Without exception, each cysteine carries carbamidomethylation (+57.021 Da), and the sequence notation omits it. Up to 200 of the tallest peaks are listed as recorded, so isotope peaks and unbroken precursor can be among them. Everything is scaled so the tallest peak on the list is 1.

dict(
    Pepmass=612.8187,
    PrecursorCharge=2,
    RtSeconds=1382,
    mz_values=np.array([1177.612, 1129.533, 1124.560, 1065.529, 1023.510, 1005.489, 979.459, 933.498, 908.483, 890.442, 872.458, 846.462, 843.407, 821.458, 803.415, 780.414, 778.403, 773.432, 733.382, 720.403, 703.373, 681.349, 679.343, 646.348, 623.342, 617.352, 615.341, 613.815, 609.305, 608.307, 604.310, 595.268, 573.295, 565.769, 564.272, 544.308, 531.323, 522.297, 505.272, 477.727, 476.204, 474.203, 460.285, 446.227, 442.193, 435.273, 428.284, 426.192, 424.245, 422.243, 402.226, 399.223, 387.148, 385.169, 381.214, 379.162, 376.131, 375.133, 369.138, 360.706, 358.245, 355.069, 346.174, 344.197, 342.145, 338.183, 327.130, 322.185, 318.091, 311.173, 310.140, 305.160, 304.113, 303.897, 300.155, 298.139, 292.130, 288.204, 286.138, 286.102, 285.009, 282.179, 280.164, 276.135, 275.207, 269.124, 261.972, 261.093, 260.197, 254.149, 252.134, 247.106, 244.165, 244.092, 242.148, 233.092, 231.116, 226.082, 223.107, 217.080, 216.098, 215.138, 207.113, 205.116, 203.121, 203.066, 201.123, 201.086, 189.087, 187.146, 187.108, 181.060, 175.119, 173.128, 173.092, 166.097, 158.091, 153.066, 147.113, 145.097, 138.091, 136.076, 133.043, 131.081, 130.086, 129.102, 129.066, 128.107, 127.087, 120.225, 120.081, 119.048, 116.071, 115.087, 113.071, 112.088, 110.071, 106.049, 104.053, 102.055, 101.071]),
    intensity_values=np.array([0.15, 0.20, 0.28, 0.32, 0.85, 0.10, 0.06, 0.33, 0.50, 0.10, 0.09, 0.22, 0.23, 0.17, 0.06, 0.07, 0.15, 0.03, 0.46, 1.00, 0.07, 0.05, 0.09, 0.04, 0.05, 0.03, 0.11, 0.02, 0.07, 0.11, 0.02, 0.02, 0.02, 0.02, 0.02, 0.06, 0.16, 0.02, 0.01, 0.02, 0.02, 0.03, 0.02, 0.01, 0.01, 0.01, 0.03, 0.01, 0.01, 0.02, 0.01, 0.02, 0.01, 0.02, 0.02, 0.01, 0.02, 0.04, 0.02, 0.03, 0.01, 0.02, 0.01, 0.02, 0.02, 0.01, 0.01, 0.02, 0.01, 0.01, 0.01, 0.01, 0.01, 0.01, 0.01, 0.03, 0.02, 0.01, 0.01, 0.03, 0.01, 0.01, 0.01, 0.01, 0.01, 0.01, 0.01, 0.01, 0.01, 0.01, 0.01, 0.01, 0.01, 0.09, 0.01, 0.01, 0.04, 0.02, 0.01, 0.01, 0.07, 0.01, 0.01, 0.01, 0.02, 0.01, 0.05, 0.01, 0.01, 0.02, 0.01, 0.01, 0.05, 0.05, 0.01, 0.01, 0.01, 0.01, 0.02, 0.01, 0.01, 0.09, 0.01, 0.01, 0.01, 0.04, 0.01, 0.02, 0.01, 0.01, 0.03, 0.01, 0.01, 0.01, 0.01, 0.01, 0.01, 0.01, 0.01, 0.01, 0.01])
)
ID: GAYSISDAVSVR
Match probability: 0.99
Elemental formula: C52H85N15O19 | Calculated mass: 1223.6146 Da | Mass error: +6.7 ppm | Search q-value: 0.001
Fragment assignments: a2 at 101.071, imm R-NH3 at 112.088, b2 at 129.066, imm Y at 136.076, y1-NH3 at 158.091, y1 at 175.119, b3 at 292.130, b4 at 379.162, y4 at 460.285, y5 at 531.323, y6 at 646.348, y7 at 733.382, y8 at 846.462, y9 at 933.498

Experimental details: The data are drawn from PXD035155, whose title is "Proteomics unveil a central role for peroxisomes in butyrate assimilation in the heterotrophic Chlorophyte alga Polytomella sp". Sampled organism(s): Polytomella sp. SAG 198.80. Sample conditions: strain: SAG 198.80; material: cells; medium: HAP medium with acetate (1 gC/L); time: exponential growth phase. Protease for the digest: trypsin. The data come from Q Exactive HF.